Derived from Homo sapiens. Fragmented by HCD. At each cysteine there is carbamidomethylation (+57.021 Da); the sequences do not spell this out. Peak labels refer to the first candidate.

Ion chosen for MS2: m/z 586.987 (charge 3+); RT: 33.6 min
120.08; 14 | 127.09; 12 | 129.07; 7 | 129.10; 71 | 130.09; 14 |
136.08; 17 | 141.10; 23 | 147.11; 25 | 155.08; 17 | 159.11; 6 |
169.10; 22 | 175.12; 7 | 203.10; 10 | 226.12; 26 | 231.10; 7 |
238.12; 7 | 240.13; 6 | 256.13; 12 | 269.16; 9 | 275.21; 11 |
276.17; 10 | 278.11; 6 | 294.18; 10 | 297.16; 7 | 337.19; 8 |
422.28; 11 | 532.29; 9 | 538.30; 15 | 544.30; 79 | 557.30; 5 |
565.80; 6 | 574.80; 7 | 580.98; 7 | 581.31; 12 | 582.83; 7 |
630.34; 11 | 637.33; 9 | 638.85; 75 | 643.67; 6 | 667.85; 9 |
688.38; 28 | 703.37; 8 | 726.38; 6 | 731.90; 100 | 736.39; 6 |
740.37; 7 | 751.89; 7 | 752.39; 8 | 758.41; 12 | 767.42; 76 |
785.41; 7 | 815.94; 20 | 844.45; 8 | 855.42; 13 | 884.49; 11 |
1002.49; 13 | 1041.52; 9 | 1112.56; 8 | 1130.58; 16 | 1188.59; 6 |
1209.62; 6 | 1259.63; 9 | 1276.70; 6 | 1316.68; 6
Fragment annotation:
147.11	y1+ +K
275.21	y2+ +K
422.28	y3+ +F
1276.70	y10+
638.85	y10++
688.38	y11++ +V
731.90	y12++ +S
767.42	y13++ +A
815.94	y14++ +P
544.30	y14+++
844.45	y15++ +G
129.07	b2+ +AG
226.12	b3+ +P
297.16	b4+ +A
129.10	y1-H2O+
130.09	y1-NH3+
758.41	y13-H2O++
269.16	a4+
580.98	precursor-H2O+++
581.31	precursor-NH3+++
127.09	int. GP-CO
141.10	int. PA-CO
155.08	int. GP
169.10	int. PA
203.10	int. TE-CO
231.10	int. TE
238.12	int. PAS-H2O
256.13	int. PAS
276.17	int. FK
726.38	int. PLRTEE
120.08	immonium F
What it could be: {"AGPASVPLRTEEEFKK": "99%"}
Matched intensity: 72%
Bond coverage: 9 of 15
Species: Homo sapiens
Precursor neutral mass: 1757.939 Da
Residues the ladder does not order: P7-E13